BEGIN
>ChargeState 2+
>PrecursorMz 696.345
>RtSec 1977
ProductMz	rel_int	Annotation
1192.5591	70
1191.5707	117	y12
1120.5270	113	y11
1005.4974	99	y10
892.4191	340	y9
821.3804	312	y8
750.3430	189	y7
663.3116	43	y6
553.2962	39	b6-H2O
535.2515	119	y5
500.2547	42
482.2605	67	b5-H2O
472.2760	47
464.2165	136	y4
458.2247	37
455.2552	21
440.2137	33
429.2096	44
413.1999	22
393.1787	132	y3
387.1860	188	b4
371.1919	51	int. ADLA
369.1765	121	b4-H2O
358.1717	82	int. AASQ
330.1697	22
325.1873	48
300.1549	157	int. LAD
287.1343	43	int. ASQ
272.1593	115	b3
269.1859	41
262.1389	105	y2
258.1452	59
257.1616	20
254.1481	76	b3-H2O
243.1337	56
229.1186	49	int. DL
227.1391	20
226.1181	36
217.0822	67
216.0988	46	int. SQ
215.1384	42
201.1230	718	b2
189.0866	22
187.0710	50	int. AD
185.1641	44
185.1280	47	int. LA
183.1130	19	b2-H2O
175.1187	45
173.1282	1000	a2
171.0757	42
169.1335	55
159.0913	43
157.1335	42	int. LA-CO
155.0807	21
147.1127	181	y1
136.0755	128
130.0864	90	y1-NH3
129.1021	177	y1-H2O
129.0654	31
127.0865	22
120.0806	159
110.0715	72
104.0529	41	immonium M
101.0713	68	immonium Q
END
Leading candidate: SLADLAASQAAMDK
Est. probability: 99%
Intensity explained: 79%
Backbone bonds with an ion: 12 of 13
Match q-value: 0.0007
From protein: Uncharacterized protein (PCOR1329_LOCUS30083, A0ABN9SJD3)
Neutral mass: 1390.675 Da

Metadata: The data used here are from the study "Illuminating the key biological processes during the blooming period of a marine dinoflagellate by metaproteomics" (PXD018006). This sample is of Prorocentrum donghaiense origin. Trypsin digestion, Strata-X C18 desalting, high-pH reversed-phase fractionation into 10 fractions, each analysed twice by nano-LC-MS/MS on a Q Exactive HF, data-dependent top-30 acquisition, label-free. Sample details: material: cells (field phytoplankton); setting: coastal sea, dinoflagellate bloom area; extract: tryptic peptides, high-pH reversed-phase fraction. Proteolytic enzyme: trypsin. Instrument: Q Exactive HF, HCD.